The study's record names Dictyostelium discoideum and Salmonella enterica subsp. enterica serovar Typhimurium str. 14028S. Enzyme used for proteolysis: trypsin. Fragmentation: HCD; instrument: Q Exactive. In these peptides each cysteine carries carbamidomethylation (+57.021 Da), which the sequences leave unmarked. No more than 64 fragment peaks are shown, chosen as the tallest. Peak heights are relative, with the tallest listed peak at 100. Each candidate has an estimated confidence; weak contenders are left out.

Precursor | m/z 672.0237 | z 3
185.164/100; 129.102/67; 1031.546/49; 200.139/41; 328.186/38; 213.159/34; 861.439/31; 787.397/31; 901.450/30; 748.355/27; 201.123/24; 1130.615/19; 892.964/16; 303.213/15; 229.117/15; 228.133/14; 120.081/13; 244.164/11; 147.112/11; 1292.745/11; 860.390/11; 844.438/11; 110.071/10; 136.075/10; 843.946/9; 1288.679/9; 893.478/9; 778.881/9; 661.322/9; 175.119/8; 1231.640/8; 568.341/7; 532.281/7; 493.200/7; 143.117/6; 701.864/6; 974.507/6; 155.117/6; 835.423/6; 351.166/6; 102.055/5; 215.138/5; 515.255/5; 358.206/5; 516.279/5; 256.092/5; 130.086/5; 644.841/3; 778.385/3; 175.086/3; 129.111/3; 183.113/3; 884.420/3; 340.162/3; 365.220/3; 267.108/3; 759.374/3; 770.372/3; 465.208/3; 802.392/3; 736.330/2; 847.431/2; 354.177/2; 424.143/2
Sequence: VIDIGNNGTVGILSENDRK, secure, 99%
Chemical formula: C84H144N26O31 | Calculated mass: 2013.0491 Da | Mass error: +0.1 ppm | Taxon: Dictyostelium discoideum | Observed mass: 2013.049 Da | Residues the ladder does not order: V1-I2, G5-N6, G8-T9, G11-I12, N16-D17
Assignments: y1 (147.112) | y2 (303.213) | y4 (532.281) | y5 (661.322) | y6 (748.355) | y7 (861.439) | y9 (1031.546) | y9^2 (516.279) | y10 (1130.615) | y12 (1288.679) | y12^2 (644.841) | y13^2 (701.864) | y15^2 (787.397) | y16^2 (843.946) | y17^2 (901.450) | b2 (213.159) | b3 (328.186) | y1-18 (129.102) | y1-17 (130.086) | y4-17 (515.255) | y15-18^2 (778.385) | y15-17^2 (778.881) | y16-17^2 (835.423) | a2 (185.164) | int. TV-18 (183.113) | int. TV (201.123) | int. ID (229.117) | E immonium (102.055) | R immonium (129.111)